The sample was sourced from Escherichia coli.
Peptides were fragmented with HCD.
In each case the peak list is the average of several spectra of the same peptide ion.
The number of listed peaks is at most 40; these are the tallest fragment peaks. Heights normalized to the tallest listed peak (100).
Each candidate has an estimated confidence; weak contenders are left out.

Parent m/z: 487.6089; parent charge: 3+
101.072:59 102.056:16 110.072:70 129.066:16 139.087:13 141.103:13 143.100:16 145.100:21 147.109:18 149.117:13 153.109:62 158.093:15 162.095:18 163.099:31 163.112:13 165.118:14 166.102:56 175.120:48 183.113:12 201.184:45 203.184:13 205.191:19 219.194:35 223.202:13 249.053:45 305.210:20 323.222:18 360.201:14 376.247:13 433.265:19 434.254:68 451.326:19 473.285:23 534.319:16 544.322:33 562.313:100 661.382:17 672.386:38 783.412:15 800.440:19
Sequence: [+304.2054]-EQVQQALNAR
Probability: 99%
Other possibilities: nothing close
Mods: an iTRAQ 8-plex tag on the N-terminus
Chemical formula: C54[13C]7H105N20[15N]O20
Monoisotopic mass: 1459.8050 Da
Matched intensity: 44%
Backbone bonds with an ion: 8 of 9
Source protein: Phenylalanine--tRNA ligase alpha subunit (pheS, P08312)
Species: Escherichia coli
Residues whose order the peaks leave open: N8-A9
Fragment matches: 175.120 = y1, 360.201 = y3, 473.285 = y4, 544.322 = y5, 672.386 = y6, 800.440 = y7, 434.254 = b1, 562.313 = b2, 661.382 = b3, 158.093 = y1-NH3, 783.412 = y7-NH3, 534.319 = a2, 101.072 = imm. Q, 102.056 = imm. E, 305.210 = intact tag